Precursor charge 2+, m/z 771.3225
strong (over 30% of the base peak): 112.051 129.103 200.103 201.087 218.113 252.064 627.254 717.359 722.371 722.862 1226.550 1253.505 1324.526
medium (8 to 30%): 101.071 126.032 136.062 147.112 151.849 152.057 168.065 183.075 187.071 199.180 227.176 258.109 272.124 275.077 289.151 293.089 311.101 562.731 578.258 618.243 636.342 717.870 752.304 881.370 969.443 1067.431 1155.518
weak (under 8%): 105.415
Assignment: LLKS(+79.97)DDEGEGEAQA
How sure: 99%
Alternatives: none
Modifications: phosphorylation on S4; Elemental formula: C59H97N16O30P; Precursor mass error: +0.7 ppm; Cleavage: one end was not made by the enzyme; Residues the ladder does not order: K3-E7, G8-E9, Q13-A14
Ion assignments: y2-H2O at 200.103; b12-H3PO4 at 1226.550; y2 at 218.113; b12 at 1324.526; y2-NH3 at 201.087; b11 at 1253.505; b11(2+) at 627.254; b9 at 1067.431; internal EG at 187.071; b9-H3PO4 at 969.443; b11-H3PO4 at 1155.518; a2 at 199.180; b7 at 881.370; y3 at 289.151; b2 at 227.176; internal GEA at 258.109; y3-NH3 at 272.124; b10(2+) at 562.731; Q immonium at 101.071; b11-H3PO4(2+) at 578.258; b11-H2O(2+) at 618.243

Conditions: Taxon: Exaiptasia diaphana. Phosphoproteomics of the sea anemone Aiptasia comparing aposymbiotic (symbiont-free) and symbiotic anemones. Recorded for this sample: material: whole anemones; extract: TiO2 phosphopeptide enrichment after high pH fractionation. The digesting enzyme was trypsin. The software merged each recognised isotope cluster into one peak at charge 1.